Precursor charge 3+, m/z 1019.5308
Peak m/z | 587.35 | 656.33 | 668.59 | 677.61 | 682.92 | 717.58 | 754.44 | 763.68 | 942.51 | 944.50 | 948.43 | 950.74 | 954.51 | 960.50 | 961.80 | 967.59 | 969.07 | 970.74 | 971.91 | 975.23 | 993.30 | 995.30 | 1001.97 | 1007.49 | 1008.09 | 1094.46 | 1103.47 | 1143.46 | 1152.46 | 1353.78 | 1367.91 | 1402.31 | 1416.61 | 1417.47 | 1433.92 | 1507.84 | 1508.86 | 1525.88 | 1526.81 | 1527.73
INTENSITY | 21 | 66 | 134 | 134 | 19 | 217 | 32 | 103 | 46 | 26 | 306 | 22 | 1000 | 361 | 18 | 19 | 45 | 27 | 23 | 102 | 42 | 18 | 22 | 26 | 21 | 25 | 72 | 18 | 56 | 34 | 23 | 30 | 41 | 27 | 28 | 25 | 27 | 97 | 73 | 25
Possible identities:
1) [TMT6plex]-K[TMT6plex]S[Phospho]PVGK[TMT6plex]S[Phospho]PPSTGSTYGSSQK[TMT6plex] [65%]
2) [TMT6plex]-K[TMT6plex]S[Phospho]PVGK[TMT6plex]SPPSTGSTYGSS[Phospho]QK[TMT6plex] [10%]
3) [TMT6plex]-K[TMT6plex]S[Phospho]PVGK[TMT6plex]SPPSTGSTYGS[Phospho]SQK[TMT6plex] [5%]
4) something unlisted [20%]
Observed mass: 3055.571 Da
Assignments, assuming the first:
- b1, 587.35
- b2-H3PO4, 656.33
- b7-H3PO4^2+, 717.58
- b2, 754.44
- y13^2+, 763.68
- b11-H2O^2+, 948.43
- b4, 950.74
- b5, 1007.49
- b7-H3PO4, 1433.92
- y13-H2O, 1507.84
- y13, 1525.88
- y13 13C, 1526.81

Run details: The sample is from Homo sapiens. The study examines how short (3 h) amino acid withdrawal remodels the phosphoproteome of cytosolic and nuclear fractions of HEK293T cells. Fractionated samples from fed and starved cells were combined by TMT labelling, enriched for phosphopeptides and split into high-pH fractions. Sample details: strain: HEK293T; material: cells; extract: phosphopeptide enrichment (Fe-NTA); fraction: 6. enzyme=trypsin. The measurements used Orbitrap Fusion Lumos as the mass spectrometer and CID for fragmentation. Expect fragment mass errors of up to 0.5 m/z.